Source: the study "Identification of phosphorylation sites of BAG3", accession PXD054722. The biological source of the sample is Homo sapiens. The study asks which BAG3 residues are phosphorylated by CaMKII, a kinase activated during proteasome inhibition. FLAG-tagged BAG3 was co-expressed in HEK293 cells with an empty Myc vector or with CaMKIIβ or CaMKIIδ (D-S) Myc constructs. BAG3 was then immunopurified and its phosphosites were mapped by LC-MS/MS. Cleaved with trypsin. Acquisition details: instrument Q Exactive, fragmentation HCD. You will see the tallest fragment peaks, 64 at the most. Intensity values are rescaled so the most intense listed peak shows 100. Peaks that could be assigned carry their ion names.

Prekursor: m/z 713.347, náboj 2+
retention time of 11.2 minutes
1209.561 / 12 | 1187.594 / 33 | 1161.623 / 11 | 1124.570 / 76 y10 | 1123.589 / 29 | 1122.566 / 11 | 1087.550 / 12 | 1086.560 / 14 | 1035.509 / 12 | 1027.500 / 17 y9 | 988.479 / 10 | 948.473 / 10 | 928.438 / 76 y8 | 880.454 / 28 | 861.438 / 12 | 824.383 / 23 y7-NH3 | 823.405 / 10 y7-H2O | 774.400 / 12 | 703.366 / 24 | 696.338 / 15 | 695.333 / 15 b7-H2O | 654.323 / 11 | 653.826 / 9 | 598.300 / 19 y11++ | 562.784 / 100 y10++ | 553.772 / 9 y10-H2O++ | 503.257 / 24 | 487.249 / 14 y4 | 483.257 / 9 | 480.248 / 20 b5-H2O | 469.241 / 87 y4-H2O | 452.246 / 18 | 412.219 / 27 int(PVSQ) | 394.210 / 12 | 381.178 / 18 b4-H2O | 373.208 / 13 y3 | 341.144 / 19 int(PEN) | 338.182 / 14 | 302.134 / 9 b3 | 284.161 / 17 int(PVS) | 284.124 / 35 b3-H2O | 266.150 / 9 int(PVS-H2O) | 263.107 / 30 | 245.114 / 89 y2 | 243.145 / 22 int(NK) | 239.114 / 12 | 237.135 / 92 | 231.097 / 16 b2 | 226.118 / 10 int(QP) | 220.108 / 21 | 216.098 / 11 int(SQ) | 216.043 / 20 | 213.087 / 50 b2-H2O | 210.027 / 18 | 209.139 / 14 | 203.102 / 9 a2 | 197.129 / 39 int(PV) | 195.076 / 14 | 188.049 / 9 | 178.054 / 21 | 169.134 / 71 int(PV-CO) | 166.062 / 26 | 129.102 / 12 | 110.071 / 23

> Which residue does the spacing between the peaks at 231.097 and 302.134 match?
They sit 71.037 apart, and that matches alanine (A) (residue mass 71.037).

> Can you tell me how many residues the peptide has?
It has 13 residues.

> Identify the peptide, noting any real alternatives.
ETAPVSQPENKPE [secure]

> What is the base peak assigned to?
The peak at m/z 562.784 is y10++: the last 10 residues (PVSQPENKPE), charge 2+.